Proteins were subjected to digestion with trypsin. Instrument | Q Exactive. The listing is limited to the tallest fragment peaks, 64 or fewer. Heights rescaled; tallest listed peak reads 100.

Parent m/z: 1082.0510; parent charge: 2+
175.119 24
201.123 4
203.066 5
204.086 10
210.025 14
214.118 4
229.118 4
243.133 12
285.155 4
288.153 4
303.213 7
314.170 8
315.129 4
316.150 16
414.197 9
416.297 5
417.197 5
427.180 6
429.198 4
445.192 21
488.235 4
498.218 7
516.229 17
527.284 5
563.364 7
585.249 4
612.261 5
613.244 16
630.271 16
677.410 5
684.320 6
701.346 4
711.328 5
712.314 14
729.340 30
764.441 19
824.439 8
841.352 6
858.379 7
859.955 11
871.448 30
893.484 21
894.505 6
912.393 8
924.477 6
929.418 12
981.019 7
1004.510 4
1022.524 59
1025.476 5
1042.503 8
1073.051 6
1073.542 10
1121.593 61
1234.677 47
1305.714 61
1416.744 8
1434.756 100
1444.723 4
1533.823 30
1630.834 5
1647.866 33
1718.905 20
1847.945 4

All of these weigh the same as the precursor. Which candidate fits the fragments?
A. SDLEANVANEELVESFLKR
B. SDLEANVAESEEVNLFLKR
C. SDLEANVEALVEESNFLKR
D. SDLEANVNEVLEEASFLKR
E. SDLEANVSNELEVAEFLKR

Answer: C
The number of matched b and y ions is 19 for A, 21 for B, 29 for C, 19 for D and 19 for E.

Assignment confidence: 0.99
Peak identities: [(175.119, "y1"), (201.123, "int. DL-CO"), (203.066, "b2"), (214.118, "int. NV"), (229.118, "int. DL"), (243.133, "int. LE"), (285.155, "int. ANV"), (288.153, "a3"), (303.213, "y2"), (314.170, "int. LEA"), (315.129, "int. EAN"), (316.150, "b3"), (414.197, "int. EANV"), (416.297, "y3"), (417.197, "a4"), (427.180, "b4-H2O"), (429.198, "int. DLEA"), (445.192, "b4"), (488.235, "a5"), (498.218, "b5-H2O"), (516.229, "b5"), (563.364, "y4"), (612.261, "b6-H2O"), (613.244, "b6-NH3"), (630.271, "b6"), (677.410, "y5"), (701.346, "a7"), (711.328, "b7-H2O"), (712.314, "b7-NH3"), (729.340, "b7"), (764.441, "y6"), (824.439, "y14 2+"), (841.352, "b8-NH3"), (858.379, "b8"), (859.955, "y15 2+"), (893.484, "y7"), (912.393, "b9-NH3"), (924.477, "y16 2+"), (929.418, "b9"), (981.019, "y17 2+"), (1004.510, "y8-H2O"), (1022.524, "y8"), (1025.476, "b10-NH3"), (1042.503, "b10"), (1073.051, "prec-H2O 2+"), (1073.542, "prec-NH3 2+"), (1121.593, "y9"), (1234.677, "y10"), (1305.714, "y11"), (1416.744, "y12-H2O"), (1434.756, "y12"), (1533.823, "y13"), (1630.834, "y14-NH3"), (1647.866, "y14"), (1718.905, "y15"), (1847.945, "y16")]